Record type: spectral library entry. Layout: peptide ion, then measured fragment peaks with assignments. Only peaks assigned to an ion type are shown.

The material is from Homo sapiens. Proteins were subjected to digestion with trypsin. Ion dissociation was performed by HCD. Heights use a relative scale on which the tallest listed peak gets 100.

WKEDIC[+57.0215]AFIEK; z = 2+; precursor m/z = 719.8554
#1 102.055 | 9 "imm. E"
#2 120.081 | 34 "imm. F"
#3 129.102 | 100 "y1-H2O"
#4 130.086 | 18 "y1-NH3"
#5 147.113 | 25 "y1"
#6 159.091 | 57 "imm. W"
#7 215.139 | 10 "int IE-CO"
#8 243.133 | 11 "int IE"
#9 258.144 | 23 "y2-H2O"
#10 276.155 | 22 "y2"
#11 298.155 | 79 "b2-NH3"
#12 315.181 | 18 "b2"
#13 389.237 | 15 "y3"
#14 444.221 | 12 "b3"
#15 536.306 | 12 "y4"
#16 626.813 | 26 "y10++"
#17 767.378 | 20 "y6"
#18 880.457 | 13 "y7"
#19 995.482 | 22 "y8"
#20 1050.467 | 9 "b8"
#21 1124.526 | 78 "y9"
Match confidence: 99%

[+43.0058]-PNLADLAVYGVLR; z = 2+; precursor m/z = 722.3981
#1 136.075 | 16 "imm. Y"
#2 141.066 | 37 "b1"
#3 175.119 | 18 "y1"
#4 187.071 | 6 "int AD"
#5 238.082 | 8 "b2-NH3"
#6 255.108 | 100 "b2"
#7 288.203 | 6 "y2"
#8 340.197 | 29 "a3"
#9 368.192 | 61 "b3"
#10 439.229 | 22 "b4"
#11 444.292 | 19 "y4"
#12 537.225 | 6 "b5-NH3"
#13 554.251 | 22 "b5"
#14 607.354 | 30 "y5"
#15 667.336 | 10 "b6"
#16 706.423 | 28 "y6"
#17 777.459 | 52 "y7"
#18 890.542 | 33 "y8"
#19 1005.570 | 65 "y9"
#20 1076.607 | 69 "y10"
#21 1189.689 | 10 "y11"
Match confidence: 99%

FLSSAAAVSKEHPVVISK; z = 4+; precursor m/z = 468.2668
#1 102.056 | 5 "imm. E"
#2 110.072 | 20 "imm. H"
#3 120.081 | 100 "imm. F"
#4 129.102 | 20 "y1-H2O"
#5 130.086 | 8 "y1-NH3"
#6 147.077 | 7 "int SS-CO"
#7 147.113 | 9 "y1"
#8 157.061 | 7 "int SS-H2O"
#9 173.129 | 10 "int LS-CO"
#10 175.071 | 7 "int SS"
#11 201.123 | 4 "int LS"
#12 216.135 | 6 "y2-H2O"
#13 228.098 | 11 "int SSA-H2O"
#14 233.165 | 35 "a2"
#15 234.145 | 10 "y2"
#16 246.109 | 6 "int SSA"
#17 261.160 | 6 "b2"
#18 321.713 | 6 "y6++"
#19 347.229 | 5 "y3"
#20 562.328 | 8 "y10++"
#21 611.862 | 7 "y11++"
#22 642.420 | 7 "y6"
#23 647.381 | 9 "y12++"
#24 682.900 | 7 "y13++"
#25 718.420 | 6 "y14++"
Match confidence: 99%

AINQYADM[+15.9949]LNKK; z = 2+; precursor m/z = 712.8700
#1 129.103 | 43 "y1-H2O"
#2 157.134 | 100 "a2"
#3 185.129 | 58 "b2"
#4 299.171 | 20 "b3"
#5 620.807 | 61 "y10++"
#6 621.308 | 62 "y10++ isotope"
#7 649.372 | 21 "y5"
#8 680.865 | 68 "parent-CH4SO++"
#9 704.353 | 21 "parent-NH3++"
#10 764.403 | 18 "y6"
#11 771.441 | 24 "y7-CH4SO"
#12 835.436 | 65 "y7"
#13 934.504 | 48 "y8-CH4SO"
#14 998.492 | 82 "y8"
Match confidence: 99%